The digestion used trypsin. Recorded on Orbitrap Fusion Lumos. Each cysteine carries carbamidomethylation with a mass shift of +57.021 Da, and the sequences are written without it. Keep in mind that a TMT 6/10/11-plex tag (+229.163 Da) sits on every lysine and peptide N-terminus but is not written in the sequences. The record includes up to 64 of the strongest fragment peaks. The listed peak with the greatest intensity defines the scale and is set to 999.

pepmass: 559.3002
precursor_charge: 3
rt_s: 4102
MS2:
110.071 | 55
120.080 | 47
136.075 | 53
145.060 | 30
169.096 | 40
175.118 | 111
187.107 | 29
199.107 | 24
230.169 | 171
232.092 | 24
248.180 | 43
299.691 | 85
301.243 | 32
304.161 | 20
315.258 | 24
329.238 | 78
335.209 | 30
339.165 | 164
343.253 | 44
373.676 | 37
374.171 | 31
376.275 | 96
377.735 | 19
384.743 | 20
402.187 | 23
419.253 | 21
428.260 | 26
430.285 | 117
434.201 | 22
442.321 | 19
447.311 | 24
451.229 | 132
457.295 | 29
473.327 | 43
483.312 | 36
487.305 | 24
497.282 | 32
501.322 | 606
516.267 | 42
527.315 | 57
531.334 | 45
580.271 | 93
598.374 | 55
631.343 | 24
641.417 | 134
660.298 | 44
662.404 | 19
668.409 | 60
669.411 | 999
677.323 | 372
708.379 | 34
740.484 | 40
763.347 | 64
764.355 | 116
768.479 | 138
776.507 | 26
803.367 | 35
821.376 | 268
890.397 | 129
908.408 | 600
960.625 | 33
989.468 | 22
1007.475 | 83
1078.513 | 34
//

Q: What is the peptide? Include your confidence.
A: VTAPAVSGSPEFER, 99%

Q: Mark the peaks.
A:
ion	m/z
b5	669.41
b3	501.32
y8	908.41
y5	677.32
y7	821.38
tag ion	230.17
y5++	339.17
b6	768.48
a5	641.42
y3	451.23
y8-H2O	890.40
b2	430.29
y6	764.36
y1	175.12
y4	580.27
y9	1007.48
b1	329.24
b4	598.37
immonium F	120.08
y5-NH3	660.30
a3	473.33
AP internal	169.10
a6	740.48
y6-H2O++	373.68
b3-H2O	483.31
y7-H2O	803.37
y10	1078.51
a1	301.24
y6-NH3++	374.17
SG internal	145.06
VS internal	187.11
SGS internal	232.09
y7-H2O++	402.19
y9-H2O	989.47
y3-NH3	434.20
y2	304.16

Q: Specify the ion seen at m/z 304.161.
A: The peak at m/z 304.161 is assigned to y2, which represents the last 2 residues (ER), charge 1+.

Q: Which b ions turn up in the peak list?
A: b1, b2, b3, b4, b5 and b6.

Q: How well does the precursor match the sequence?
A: Calculation gives m/z 559.2999, hence an error of +0.5 ppm.

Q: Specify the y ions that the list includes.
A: y1, y2, y3, y4, y5, y6, y7, y8, y9 and y10.